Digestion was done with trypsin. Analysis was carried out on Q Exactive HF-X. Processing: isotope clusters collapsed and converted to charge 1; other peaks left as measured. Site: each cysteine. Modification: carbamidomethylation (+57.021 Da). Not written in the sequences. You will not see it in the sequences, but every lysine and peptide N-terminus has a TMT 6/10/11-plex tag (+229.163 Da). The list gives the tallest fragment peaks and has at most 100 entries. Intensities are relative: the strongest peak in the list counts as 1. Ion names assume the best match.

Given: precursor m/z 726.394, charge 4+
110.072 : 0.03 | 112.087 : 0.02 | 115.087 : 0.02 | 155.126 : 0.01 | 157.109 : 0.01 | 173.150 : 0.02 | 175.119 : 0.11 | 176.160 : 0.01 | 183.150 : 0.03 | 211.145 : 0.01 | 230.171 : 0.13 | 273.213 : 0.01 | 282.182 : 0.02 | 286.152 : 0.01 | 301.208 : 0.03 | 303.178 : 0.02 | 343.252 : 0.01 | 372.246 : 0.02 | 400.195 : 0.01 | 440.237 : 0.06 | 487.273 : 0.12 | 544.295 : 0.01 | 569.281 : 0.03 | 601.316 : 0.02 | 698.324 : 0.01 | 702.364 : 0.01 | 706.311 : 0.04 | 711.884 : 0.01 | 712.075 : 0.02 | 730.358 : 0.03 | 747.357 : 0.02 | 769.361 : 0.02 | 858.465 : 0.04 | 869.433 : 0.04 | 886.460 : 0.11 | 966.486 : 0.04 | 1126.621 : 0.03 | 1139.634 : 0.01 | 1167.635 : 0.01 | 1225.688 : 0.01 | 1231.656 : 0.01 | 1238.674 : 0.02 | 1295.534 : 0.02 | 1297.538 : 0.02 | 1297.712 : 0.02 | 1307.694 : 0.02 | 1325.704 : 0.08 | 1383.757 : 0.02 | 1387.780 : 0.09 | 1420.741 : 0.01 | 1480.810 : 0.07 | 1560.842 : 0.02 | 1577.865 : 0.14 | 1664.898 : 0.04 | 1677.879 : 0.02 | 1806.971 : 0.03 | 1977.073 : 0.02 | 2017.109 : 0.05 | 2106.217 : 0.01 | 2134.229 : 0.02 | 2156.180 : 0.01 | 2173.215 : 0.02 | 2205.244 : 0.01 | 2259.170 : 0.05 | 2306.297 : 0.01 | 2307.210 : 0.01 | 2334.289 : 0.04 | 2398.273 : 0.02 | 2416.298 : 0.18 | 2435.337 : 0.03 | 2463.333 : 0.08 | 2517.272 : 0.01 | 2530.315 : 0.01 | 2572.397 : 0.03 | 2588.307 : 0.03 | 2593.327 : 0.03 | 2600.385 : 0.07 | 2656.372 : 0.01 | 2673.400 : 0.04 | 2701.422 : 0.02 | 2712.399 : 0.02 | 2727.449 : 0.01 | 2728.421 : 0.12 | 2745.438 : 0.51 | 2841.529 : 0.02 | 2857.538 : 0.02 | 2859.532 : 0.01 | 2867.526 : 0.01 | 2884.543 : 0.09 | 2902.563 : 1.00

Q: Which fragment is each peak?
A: [(175.12, "y1 +R"), (303.18, "y2 +Q"), (440.24, "y3 +H"), (569.28, "y4 +E"), (698.32, "y5 +E"), (769.36, "y6 +A"), (1126.62, "y7 +K"), (1225.69, "y8 +V"), (1383.76, "y10 +GT"), (1480.81, "y11 +P"), (1577.87, "y12 +P"), (1664.90, "y13 +S"), (1806.97, "y15 +AA"), (2017.11, "y17 +PL"), (2173.22, "y18 +R"), (2416.30, "y21 +GGE"), (301.21, "b1 +A"), (372.25, "b2 +A"), (487.27, "b3 +D"), (544.30, "b4 +G"), (601.32, "b5 +G"), (730.36, "b6 +E"), (886.46, "b7 +R"), (1167.64, "b10 +PLA"), (1238.67, "b11 +A"), (1325.70, "b12 +S"), (711.88, "b13^2 +P"), (1677.88, "b16 +PGT"), (712.08, "b18^3 +VK"), (2205.24, "b19 +A"), (2334.29, "b20 +E"), (2463.33, "b21 +E"), (2600.39, "b22 +H"), (157.11, "y1-H2O"), (286.15, "y2-NH3"), (1560.84, "y12-NH3"), (2156.18, "y18-NH3"), (2398.27, "y21-H2O"), (869.43, "b7-NH3"), (966.49, "b8-NH3"), (1307.69, "b12-H2O"), (273.21, "a1"), (702.36, "a6"), (858.47, "a7"), (1139.63, "a10"), (1297.71, "a12"), (2306.30, "a20"), (2435.34, "a21"), (2572.40, "a22"), (2902.56, "parent"), (183.15, "internal PL-CO"), (211.15, "internal PL"), (282.18, "internal PLA"), (400.20, "internal GGER"), (110.07, "immonium H"), (112.09, "immonium R-NH3"), (230.17, "intact tag")]

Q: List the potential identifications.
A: AADGGERPLAASPPGTVKAEEHQR
How sure: 99%
Runners-up: none found